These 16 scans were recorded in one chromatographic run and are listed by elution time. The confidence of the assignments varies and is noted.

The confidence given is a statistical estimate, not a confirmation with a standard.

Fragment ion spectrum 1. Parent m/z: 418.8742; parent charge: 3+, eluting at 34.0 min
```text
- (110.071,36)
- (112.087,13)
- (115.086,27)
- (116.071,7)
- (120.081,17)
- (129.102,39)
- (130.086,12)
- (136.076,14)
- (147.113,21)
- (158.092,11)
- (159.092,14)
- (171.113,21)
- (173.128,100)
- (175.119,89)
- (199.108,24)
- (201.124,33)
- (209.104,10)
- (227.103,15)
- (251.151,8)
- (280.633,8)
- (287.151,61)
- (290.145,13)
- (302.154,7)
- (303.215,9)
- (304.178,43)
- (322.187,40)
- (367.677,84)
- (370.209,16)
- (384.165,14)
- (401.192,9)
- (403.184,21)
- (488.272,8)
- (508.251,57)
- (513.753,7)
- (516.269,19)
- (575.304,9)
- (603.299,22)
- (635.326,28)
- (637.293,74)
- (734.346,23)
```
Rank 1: no reliable match

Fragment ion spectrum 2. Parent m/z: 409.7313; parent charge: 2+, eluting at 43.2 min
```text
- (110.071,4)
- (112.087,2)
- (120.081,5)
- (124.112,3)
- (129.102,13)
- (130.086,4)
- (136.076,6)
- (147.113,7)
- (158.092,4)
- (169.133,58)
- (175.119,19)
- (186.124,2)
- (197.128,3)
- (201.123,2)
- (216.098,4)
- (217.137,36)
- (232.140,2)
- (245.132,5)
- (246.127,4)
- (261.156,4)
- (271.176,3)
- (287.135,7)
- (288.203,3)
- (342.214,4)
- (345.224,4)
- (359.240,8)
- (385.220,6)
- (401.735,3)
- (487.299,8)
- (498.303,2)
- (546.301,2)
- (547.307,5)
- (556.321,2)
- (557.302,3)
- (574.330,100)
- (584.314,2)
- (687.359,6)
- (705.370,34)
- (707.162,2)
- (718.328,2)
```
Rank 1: LMSQALR, 0.98
Matched peaks:
```text
- (110.071,4) ?
- (112.087,2) immonium R-NH3
- (120.081,5) ?
- (124.112,3) ?
- (129.102,13) ?
- (130.086,4) ?
- (136.076,6) ?
- (147.113,7) ?
- (158.092,4) y1-NH3
- (169.133,58) ?
- (175.119,19) y1
- (186.124,2) ?
- (197.128,3) ?
- (201.123,2) ?
- (216.098,4) internal SQ
- (217.137,36) a2
- (232.140,2) ?
- (245.132,5) b2
- (246.127,4) ?
- (261.156,4) ?
- (271.176,3) y2-NH3
- (287.135,7) internal SQA
- (288.203,3) y2
- (342.214,4) y3-NH3
- (345.224,4) ?
- (359.240,8) y3
- (385.220,6) ?
- (401.735,3) ?
- (487.299,8) y4
- (498.303,2) ?
- (546.301,2) ?
- (547.307,5) ?
- (556.321,2) y5-H2O
- (557.302,3) y5-NH3
- (574.330,100) y5
- (584.314,2) ?
- (687.359,6) y6-H2O
- (705.370,34) y6
- (707.162,2) ?
- (718.328,2) ?
```

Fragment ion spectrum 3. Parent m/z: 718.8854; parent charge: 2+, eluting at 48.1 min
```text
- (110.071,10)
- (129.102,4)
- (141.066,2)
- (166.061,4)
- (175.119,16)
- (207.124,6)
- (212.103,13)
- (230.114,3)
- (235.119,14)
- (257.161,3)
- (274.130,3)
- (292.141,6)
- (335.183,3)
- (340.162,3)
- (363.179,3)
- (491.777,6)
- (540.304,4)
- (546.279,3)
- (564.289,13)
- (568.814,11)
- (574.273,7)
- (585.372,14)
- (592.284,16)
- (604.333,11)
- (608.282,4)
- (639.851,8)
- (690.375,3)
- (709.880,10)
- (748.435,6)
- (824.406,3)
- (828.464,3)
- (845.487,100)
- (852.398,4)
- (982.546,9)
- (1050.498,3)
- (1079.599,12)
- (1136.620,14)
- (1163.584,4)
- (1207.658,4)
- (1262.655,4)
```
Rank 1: not identified

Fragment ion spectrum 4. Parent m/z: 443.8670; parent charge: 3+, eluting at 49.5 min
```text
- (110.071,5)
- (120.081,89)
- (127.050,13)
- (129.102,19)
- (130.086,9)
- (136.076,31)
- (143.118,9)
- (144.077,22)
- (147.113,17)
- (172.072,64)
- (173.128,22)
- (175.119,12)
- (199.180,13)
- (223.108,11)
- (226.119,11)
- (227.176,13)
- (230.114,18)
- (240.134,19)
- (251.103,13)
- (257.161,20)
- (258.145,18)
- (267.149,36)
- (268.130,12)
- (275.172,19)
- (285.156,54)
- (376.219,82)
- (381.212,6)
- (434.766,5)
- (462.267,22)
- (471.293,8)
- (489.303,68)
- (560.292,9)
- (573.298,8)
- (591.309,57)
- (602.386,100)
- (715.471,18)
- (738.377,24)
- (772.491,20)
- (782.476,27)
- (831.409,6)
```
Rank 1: no reliable match
Some peaks fit a peptide that may have been co-isolated: NGLLITQK, 2+, precursor 443.77. Ions: 147.113 -> y1, 172.072 -> b2, 275.172 -> y2, 285.156 -> b3, 376.219 -> y3, 489.303 -> y4, 602.386 -> y5, 715.471 -> y6, 772.491 -> y7

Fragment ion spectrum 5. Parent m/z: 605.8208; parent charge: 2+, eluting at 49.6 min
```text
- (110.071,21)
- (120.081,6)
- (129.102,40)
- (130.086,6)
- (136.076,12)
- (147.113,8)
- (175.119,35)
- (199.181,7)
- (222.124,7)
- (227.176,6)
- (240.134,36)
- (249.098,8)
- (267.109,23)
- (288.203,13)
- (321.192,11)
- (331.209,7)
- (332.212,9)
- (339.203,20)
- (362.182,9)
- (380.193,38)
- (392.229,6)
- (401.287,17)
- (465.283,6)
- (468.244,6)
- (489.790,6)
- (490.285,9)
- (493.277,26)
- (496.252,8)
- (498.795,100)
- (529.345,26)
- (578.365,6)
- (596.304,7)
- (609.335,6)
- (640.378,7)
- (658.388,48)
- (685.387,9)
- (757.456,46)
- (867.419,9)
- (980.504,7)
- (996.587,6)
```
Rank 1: not identified

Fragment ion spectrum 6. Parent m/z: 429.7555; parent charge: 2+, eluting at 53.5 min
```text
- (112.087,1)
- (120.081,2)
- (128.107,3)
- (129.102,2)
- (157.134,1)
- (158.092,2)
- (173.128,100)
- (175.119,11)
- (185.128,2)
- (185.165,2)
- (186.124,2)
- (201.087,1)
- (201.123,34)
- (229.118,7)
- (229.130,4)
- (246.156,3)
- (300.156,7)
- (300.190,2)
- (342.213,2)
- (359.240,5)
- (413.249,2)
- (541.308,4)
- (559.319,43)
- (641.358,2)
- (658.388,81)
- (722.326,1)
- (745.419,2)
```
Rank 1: SIVEALAR, 0.85
Matched peaks:
```text
- (112.087,1) immonium R-NH3
- (120.081,2) ?
- (128.107,3) ?
- (129.102,2) ?
- (157.134,1) internal AL-CO
- (158.092,2) y1-NH3
- (173.128,100) a2
- (175.119,11) y1
- (185.128,2) internal AL
- (185.165,2) ?
- (186.124,2) ?
- (201.087,1) internal EA
- (201.123,34) b2
- (229.118,7) internal VE
- (229.130,4) y2-NH3
- (246.156,3) y2
- (300.156,7) internal VEA
- (300.190,2) b3
- (342.213,2) y3-NH3
- (359.240,5) y3
- (413.249,2) y4-NH3
- (541.308,4) y5-H2O
- (559.319,43) y5
- (641.358,2) y6-NH3
- (658.388,81) y6
- (722.326,1) ?
- (745.419,2) ?
```

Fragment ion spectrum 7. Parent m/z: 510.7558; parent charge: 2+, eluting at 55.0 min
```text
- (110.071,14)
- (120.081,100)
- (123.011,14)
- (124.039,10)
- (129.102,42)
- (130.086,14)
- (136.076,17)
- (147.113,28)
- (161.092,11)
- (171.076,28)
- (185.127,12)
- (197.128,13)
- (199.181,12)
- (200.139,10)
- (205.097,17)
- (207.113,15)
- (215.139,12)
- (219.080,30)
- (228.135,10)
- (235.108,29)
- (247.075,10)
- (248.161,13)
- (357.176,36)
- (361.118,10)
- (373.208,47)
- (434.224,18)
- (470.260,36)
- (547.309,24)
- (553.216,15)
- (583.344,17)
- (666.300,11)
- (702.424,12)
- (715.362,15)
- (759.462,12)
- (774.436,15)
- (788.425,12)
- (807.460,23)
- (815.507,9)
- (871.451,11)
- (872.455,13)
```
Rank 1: DMNILGETK, 0.95
Matched peaks:
```text
- (110.071,14) ?
- (120.081,100) ?
- (123.011,14) ?
- (124.039,10) ?
- (129.102,42) y1-H2O
- (130.086,14) y1-NH3
- (136.076,17) ?
- (147.113,28) y1
- (161.092,11) ?
- (171.076,28) ?
- (185.127,12) ?
- (197.128,13) ?
- (199.181,12) ?
- (200.139,10) ?
- (205.097,17) ?
- (207.113,15) ?
- (215.139,12) ?
- (219.080,30) a2
- (228.135,10) ?
- (235.108,29) ?
- (247.075,10) b2
- (248.161,13) y2
- (357.176,36) ?
- (361.118,10) b3
- (373.208,47) ?
- (434.224,18) y4
- (470.260,36) ?
- (547.309,24) y5
- (553.216,15) ?
- (583.344,17) ?
- (666.300,11) ?
- (702.424,12) ?
- (715.362,15) ?
- (759.462,12) ?
- (774.436,15) y7
- (788.425,12) ?
- (807.460,23) ?
- (815.507,9) ?
- (871.451,11) ?
- (872.455,13) ?
```

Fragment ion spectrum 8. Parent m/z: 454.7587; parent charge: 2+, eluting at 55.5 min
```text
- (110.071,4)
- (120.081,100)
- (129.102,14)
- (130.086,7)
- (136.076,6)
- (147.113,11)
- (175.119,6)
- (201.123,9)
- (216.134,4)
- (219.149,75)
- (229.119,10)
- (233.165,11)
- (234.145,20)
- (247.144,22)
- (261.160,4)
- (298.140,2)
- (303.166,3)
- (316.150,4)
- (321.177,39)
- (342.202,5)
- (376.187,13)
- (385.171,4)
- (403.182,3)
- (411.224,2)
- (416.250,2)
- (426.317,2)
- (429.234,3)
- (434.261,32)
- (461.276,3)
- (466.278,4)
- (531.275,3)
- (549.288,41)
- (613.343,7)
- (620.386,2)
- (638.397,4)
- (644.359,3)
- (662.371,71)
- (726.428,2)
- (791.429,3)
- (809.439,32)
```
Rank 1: VFIDISSK, 0.99
Matched peaks:
```text
- (110.071,4) ?
- (120.081,100) immonium F
- (129.102,14) y1-H2O
- (130.086,7) y1-NH3
- (136.076,6) ?
- (147.113,11) y1
- (175.119,6) ?
- (201.123,9) internal IS
- (216.134,4) y2-H2O
- (219.149,75) a2
- (229.119,10) internal ID
- (233.165,11) internal FI-CO
- (234.145,20) y2
- (247.144,22) b2
- (261.160,4) internal FI
- (298.140,2) internal DIS-H2O
- (303.166,3) y3-H2O
- (316.150,4) internal DIS
- (321.177,39) y3
- (342.202,5) internal IDI
- (376.187,13) internal FID
- (385.171,4) ?
- (403.182,3) internal DISS
- (411.224,2) ?
- (416.250,2) y4-H2O
- (426.317,2) ?
- (429.234,3) internal IDIS
- (434.261,32) y4
- (461.276,3) ?
- (466.278,4) ?
- (531.275,3) y5-H2O
- (549.288,41) y5
- (613.343,7) ?
- (620.386,2) ?
- (638.397,4) ?
- (644.359,3) y6-H2O
- (662.371,71) y6
- (726.428,2) ?
- (791.429,3) y7-H2O
- (809.439,32) y7
```

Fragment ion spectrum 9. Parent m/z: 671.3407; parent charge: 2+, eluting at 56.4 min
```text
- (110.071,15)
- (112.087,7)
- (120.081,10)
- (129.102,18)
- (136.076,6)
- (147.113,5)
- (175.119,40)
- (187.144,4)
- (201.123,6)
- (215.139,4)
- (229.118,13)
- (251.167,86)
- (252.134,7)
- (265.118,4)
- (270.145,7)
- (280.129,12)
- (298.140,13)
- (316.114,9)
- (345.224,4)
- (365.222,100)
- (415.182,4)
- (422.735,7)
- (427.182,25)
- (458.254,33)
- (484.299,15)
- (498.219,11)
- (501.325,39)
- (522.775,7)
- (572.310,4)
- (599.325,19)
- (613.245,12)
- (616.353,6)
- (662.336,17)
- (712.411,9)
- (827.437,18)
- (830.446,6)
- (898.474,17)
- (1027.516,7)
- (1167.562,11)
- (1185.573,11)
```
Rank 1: no reliable match

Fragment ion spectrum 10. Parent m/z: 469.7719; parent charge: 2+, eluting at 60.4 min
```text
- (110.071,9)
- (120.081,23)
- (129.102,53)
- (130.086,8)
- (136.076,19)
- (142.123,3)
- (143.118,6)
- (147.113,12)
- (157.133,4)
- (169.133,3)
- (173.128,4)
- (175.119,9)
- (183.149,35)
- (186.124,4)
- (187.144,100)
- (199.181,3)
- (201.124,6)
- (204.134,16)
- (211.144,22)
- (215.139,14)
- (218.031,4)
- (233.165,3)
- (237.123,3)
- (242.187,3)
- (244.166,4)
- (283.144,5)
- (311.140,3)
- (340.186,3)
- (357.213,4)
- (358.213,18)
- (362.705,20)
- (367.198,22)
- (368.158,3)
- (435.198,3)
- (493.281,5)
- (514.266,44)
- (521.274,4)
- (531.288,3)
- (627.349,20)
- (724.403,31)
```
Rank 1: TLPIFYGK, 0.98
Matched peaks:
```text
- (110.071,9) ?
- (120.081,23) immonium F
- (129.102,53) y1-H2O
- (130.086,8) y1-NH3
- (136.076,19) immonium Y
- (142.123,3) ?
- (143.118,6) ?
- (147.113,12) y1
- (157.133,4) ?
- (169.133,3) ?
- (173.128,4) ?
- (175.119,9) ?
- (183.149,35) internal LP-CO
- (186.124,4) y2-H2O
- (187.144,100) a2
- (199.181,3) ?
- (201.124,6) ?
- (204.134,16) y2
- (211.144,22) internal LP
- (215.139,14) b2
- (218.031,4) ?
- (233.165,3) ?
- (237.123,3) ?
- (242.187,3) ?
- (244.166,4) ?
- (283.144,5) internal FY-CO
- (311.140,3) internal FY
- (340.186,3) ?
- (357.213,4) ?
- (358.213,18) internal PIF
- (362.705,20) y6^2
- (367.198,22) y3
- (368.158,3) internal FYG
- (435.198,3) ?
- (493.281,5) ?
- (514.266,44) y4
- (521.274,4) internal PIFY
- (531.288,3) ?
- (627.349,20) y5
- (724.403,31) y6
```

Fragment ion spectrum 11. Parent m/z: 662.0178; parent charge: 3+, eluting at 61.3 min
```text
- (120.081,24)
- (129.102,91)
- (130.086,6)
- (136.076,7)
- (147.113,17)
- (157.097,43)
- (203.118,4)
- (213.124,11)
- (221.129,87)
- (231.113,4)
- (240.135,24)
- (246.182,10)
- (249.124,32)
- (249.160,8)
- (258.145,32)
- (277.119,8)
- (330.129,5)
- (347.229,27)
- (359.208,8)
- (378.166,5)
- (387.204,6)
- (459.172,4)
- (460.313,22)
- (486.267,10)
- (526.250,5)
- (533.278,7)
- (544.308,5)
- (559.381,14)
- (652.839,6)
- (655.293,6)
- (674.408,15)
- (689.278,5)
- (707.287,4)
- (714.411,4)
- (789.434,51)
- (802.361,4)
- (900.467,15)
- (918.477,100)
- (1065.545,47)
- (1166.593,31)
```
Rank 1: KIEVGTASPIEMIEPQNK, 0.55; EIADIVDGPISAEVISLDK, 0.15
More than one sequence is compatible with the scan.
Matched peaks (top candidate):
```text
- (120.081,24) ?
- (129.102,91) y1-H2O
- (130.086,6) y1-NH3
- (136.076,7) ?
- (147.113,17) y1
- (157.097,43) ?
- (203.118,4) ?
- (213.124,11) ?
- (221.129,87) ?
- (231.113,4) ?
- (240.135,24) ?
- (246.182,10) ?
- (249.124,32) ?
- (249.160,8) ?
- (258.145,32) ?
- (277.119,8) ?
- (330.129,5) ?
- (347.229,27) ?
- (359.208,8) ?
- (378.166,5) ?
- (387.204,6) ?
- (459.172,4) ?
- (460.313,22) ?
- (486.267,10) y4
- (526.250,5) ?
- (533.278,7) ?
- (544.308,5) ?
- (559.381,14) ?
- (652.839,6) ?
- (655.293,6) ?
- (674.408,15) ?
- (689.278,5) ?
- (707.287,4) ?
- (714.411,4) ?
- (789.434,51) ?
- (802.361,4) ?
- (900.467,15) ?
- (918.477,100) ?
- (1065.545,47) ?
- (1166.593,31) ?
```

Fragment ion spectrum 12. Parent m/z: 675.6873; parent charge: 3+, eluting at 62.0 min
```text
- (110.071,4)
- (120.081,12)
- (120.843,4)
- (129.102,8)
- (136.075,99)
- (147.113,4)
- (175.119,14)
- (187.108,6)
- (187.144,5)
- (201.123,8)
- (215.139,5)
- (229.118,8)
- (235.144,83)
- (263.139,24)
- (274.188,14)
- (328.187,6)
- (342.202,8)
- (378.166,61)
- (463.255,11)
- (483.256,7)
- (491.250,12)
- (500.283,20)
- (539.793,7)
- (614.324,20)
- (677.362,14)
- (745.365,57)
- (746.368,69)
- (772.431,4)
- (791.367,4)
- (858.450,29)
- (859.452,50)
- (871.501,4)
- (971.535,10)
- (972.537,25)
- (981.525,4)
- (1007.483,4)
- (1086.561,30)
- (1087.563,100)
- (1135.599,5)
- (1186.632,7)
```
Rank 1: no peptide assigned
Some peaks fit a peptide that may have been co-isolated: YVDLIMNPEVR, 2+, precursor 674.85. Ions: 175.119 -> y1, 263.139 -> b2, 274.188 -> y2, 378.166 -> b3, 491.250 -> b4, 500.283 -> y4, 614.324 -> y5, 745.365 -> y6, 858.450 -> y7, 971.535 -> y8, 1086.561 -> y9

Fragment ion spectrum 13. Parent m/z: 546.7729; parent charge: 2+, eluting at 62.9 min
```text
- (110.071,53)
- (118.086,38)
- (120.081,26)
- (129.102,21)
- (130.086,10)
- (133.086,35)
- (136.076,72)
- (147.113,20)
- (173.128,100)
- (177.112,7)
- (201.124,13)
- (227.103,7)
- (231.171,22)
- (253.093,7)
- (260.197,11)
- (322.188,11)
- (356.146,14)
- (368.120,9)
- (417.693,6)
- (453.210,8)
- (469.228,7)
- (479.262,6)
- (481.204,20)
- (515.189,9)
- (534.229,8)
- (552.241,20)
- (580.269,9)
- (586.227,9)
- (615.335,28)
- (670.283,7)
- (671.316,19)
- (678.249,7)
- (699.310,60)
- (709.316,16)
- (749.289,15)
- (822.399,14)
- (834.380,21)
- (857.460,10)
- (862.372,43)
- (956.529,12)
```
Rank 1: unknown

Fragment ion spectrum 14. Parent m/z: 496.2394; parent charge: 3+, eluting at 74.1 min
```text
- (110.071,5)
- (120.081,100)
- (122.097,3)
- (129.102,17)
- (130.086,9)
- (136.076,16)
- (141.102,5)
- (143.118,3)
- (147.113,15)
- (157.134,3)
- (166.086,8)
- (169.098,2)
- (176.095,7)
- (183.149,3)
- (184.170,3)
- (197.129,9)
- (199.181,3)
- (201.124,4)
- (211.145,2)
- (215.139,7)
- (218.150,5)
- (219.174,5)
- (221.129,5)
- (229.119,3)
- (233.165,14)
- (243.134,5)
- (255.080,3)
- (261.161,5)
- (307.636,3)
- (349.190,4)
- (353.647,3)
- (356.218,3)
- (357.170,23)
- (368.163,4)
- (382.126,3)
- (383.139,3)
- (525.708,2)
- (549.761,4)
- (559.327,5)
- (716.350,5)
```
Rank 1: not identified

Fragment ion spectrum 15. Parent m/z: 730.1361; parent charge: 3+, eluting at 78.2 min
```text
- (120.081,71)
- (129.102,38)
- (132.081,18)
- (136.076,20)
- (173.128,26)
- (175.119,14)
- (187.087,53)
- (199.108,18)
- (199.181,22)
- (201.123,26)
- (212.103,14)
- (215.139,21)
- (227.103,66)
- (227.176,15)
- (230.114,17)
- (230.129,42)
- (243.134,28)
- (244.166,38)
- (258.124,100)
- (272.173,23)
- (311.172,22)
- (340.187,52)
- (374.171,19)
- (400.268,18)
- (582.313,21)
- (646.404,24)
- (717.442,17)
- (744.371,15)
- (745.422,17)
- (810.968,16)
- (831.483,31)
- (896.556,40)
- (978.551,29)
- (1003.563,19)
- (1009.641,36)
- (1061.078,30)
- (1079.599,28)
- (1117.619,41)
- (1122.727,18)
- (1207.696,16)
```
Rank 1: LITLRAVEILQAIQVVAIPK, 0.75
Matched peaks:
```text
- (120.081,71) ?
- (129.102,38) y1-H2O
- (132.081,18) ?
- (136.076,20) ?
- (173.128,26) ?
- (175.119,14) ?
- (187.087,53) ?
- (199.108,18) ?
- (199.181,22) a2
- (201.123,26) ?
- (212.103,14) ?
- (215.139,21) ?
- (227.103,66) ?
- (227.176,15) b2
- (230.114,17) ?
- (230.129,42) ?
- (243.134,28) ?
- (244.166,38) y2
- (258.124,100) ?
- (272.173,23) ?
- (311.172,22) ?
- (340.187,52) ?
- (374.171,19) ?
- (400.268,18) ?
- (582.313,21) ?
- (646.404,24) ?
- (717.442,17) ?
- (744.371,15) ?
- (745.422,17) ?
- (810.968,16) ?
- (831.483,31) ?
- (896.556,40) b8
- (978.551,29) ?
- (1003.563,19) ?
- (1009.641,36) b9
- (1061.078,30) ?
- (1079.599,28) ?
- (1117.619,41) ?
- (1122.727,18) b10
- (1207.696,16) ?
```
Further peaks fit a co-eluting peptide: AWFPEIIEVGATVLDSNGKLALDKTFNAFVKPR, 5+, precursor 730.20. Ions: 175.119 -> y1, 258.124 -> b2, 272.173 -> y2, 400.268 -> y3, 646.404 -> y5, 717.442 -> y6, 744.371 -> b6, 831.483 -> y7, 978.551 -> y8, 1079.599 -> y9, 1207.696 -> y10

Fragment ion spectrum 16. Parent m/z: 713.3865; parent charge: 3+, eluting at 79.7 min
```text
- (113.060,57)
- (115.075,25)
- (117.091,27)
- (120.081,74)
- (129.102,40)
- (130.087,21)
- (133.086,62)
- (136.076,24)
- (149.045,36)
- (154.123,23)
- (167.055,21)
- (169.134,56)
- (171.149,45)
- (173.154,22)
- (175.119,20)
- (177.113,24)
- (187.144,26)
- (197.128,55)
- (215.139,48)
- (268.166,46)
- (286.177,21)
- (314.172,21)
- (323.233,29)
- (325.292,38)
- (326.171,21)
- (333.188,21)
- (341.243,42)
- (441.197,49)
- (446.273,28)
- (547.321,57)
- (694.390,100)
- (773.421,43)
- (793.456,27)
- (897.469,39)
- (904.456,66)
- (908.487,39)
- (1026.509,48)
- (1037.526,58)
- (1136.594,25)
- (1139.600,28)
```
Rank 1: no peptide assigned

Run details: Digest: trypsin. Precursors were fragmented using HCD; instrument: Orbitrap Exploris 480.